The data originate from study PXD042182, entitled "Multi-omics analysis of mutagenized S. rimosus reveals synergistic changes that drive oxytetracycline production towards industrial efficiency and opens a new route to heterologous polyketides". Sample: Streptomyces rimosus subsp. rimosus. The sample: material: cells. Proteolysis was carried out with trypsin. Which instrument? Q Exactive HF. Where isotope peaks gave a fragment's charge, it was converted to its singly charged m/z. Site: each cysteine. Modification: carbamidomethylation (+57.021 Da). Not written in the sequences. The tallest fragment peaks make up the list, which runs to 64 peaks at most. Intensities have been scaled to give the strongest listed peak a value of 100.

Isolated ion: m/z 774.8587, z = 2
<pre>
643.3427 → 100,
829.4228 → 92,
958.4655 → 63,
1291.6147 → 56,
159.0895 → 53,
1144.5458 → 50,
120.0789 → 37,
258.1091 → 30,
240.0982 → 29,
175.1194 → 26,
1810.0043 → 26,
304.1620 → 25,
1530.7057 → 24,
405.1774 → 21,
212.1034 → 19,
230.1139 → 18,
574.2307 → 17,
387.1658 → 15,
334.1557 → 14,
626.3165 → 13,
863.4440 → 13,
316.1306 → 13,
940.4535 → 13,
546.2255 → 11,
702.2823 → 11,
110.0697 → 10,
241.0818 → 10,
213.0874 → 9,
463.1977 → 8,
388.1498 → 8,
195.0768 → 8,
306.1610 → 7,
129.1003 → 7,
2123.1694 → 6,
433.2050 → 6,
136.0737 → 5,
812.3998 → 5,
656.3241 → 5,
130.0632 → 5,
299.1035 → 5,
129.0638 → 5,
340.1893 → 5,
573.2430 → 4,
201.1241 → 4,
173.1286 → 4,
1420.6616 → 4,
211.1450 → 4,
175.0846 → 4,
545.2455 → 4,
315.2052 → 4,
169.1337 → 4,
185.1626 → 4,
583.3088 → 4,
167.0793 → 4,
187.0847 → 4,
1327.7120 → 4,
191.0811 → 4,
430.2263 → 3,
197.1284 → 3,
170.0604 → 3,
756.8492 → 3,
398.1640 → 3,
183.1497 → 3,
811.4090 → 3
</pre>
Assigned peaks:
  120.0789 immonium F
  159.0895 immonium W
  175.1194 y1
  183.1497 internal-PL-CO
  211.1450 internal-PL
  230.1139 a2
  240.0982 b2-H2O
  241.0818 b2-NH3
  258.1091 b2
  304.1620 y2
  306.1610 internal-FW-CO
  316.1306 internal-WE
  334.1557 internal-FW
  340.1893 internal-PLE
  387.1658 b3-H2O
  388.1498 b3-NH3
  405.1774 b3
  433.2050 y3
  463.1977 internal-EFW
  573.2430 b4-H2O
  574.2307 b4-NH3
  626.3165 y5-NH3
  643.3427 y5
  811.4090 y6-H2O
  812.3998 y6-NH3
  829.4228 y6
  940.4535 y7-H2O
  958.4655 y7
  1144.5458 y8
  1291.6147 y9
  1420.6616 y10
Sequence: QEFWEWPLEER
Confidence: 99%
Formula: C73H97N17O21
Theoretical neutral mass: 1547.7045 Da
Cleavages seen: 9 of 10
Organism: Streptomyces rimosus
Observed mass: 1547.703 Da
Residues whose order the peaks leave open: P7-L8